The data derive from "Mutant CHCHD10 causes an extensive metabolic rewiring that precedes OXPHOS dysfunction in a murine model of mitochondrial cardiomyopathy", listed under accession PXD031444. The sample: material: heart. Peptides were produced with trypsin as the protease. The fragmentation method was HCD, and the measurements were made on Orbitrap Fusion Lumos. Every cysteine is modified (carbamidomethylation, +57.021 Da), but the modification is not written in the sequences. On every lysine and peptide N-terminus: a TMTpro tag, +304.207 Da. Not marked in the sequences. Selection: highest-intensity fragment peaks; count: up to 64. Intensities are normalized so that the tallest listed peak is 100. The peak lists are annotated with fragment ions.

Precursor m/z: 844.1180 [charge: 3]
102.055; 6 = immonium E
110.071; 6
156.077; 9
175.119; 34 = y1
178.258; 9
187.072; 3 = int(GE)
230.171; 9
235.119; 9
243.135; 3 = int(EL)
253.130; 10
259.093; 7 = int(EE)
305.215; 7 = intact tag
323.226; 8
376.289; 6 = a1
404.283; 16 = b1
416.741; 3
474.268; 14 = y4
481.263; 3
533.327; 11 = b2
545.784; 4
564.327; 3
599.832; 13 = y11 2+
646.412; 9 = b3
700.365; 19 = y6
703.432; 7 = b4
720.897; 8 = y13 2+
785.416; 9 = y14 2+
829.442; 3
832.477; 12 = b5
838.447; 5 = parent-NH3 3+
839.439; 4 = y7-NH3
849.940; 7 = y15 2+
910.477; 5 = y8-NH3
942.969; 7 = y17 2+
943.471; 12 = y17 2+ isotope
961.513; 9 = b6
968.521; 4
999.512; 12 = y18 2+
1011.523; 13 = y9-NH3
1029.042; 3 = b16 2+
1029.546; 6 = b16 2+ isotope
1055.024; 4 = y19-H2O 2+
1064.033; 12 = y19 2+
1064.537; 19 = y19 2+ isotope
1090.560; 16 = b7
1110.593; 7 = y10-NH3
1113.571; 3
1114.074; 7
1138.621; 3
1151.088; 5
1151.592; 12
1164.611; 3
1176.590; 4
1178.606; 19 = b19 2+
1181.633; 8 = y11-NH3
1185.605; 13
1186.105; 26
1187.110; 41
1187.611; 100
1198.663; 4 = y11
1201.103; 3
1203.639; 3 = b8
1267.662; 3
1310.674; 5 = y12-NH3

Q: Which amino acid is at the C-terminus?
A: Arginine (R)

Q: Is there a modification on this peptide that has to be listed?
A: No, there is none to report.

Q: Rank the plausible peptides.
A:
1) VELGEEELEAVTARPEAVER (very high)

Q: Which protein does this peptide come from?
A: Bcl-2-like protein 13 (Bcl2l13, P59017), residues 350 to 369.